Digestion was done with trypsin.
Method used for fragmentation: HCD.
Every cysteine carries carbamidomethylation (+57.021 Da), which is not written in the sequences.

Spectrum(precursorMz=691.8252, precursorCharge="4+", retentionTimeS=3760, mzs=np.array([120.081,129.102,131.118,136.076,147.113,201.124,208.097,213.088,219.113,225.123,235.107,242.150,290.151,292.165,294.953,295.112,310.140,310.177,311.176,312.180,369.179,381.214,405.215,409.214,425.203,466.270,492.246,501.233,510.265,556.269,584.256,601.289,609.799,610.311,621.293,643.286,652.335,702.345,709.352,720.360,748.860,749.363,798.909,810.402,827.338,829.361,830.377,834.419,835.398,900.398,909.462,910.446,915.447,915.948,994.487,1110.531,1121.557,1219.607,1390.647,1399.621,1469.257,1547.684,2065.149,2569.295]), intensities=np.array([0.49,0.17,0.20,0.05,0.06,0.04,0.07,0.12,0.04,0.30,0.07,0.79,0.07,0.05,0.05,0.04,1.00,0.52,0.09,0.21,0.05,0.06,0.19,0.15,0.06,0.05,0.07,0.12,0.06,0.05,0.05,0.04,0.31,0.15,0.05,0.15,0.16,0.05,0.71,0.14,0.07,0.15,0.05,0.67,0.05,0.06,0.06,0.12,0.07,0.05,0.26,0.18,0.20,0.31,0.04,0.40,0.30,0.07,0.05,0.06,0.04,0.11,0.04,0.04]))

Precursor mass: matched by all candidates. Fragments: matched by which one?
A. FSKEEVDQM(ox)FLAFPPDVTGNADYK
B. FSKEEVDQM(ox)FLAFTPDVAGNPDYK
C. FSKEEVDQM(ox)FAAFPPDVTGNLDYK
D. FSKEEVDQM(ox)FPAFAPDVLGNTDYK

Answer C: FSKEEVDQM(ox)FAAFPPDVTGNLDYK. Match counts for b and y ions: 8 for A, 8 for B, 15 for C and 11 for D.

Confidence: 99%
Annotated peaks: 120.081 immonium F; 129.102 y_1-H2O+; 136.076 immonium Y; 147.113 y_1+; 235.107 b_2+; 290.151 int FAA; 292.165 y_2-H2O+; 310.140 int PPD; 310.177 y_2+; 425.203 y_3+; 492.246 b_4+; 601.289 y_11-NH3++; 609.799 y_11++; 621.293 b_5+; 652.335 y_5+; 702.345 b_6-H2O+; 709.352 y_6+; 720.360 b_6+; 810.402 y_7+; 835.398 b_7+; 909.462 y_8+; 1121.557 y_10+; 1399.621 b_12+